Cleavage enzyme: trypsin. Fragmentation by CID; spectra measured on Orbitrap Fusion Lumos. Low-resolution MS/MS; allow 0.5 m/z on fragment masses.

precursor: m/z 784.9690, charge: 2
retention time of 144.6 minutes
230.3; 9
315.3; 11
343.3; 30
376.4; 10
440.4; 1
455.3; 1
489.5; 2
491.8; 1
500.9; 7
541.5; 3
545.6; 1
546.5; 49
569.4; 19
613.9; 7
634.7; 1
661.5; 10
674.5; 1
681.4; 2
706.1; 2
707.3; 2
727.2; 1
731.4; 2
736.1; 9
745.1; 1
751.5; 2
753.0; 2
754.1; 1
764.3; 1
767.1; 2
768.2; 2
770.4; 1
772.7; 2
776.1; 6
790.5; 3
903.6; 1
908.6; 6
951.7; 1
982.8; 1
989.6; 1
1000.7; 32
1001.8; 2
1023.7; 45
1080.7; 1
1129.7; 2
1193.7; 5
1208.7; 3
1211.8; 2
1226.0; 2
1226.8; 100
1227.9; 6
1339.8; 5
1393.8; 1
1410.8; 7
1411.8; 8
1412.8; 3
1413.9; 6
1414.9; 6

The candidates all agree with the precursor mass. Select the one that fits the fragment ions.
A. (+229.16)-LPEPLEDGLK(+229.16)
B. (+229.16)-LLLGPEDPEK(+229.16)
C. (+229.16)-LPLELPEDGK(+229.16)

A, that is, (+229.16)-LPEPLEDGLK(+229.16).

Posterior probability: 99%
Annotation: y9 = 1226.8, y3 = 546.5, b7 = 1023.7, y7 = 1000.7, b1 = 343.3, b3 = 569.4, a1 = 315.3, y1 = 376.4, y4 = 661.5, y7^2 = 500.9, y9^2 = 613.9, precursor-H2O^2 = 776.1, y9 13C = 1227.9, b6 = 908.6, b9 = 1193.7, a3 = 541.5, y5 = 790.5, y9-H2O = 1208.7, y2 = 489.5, y7 13C = 1001.8, b8 = 1080.7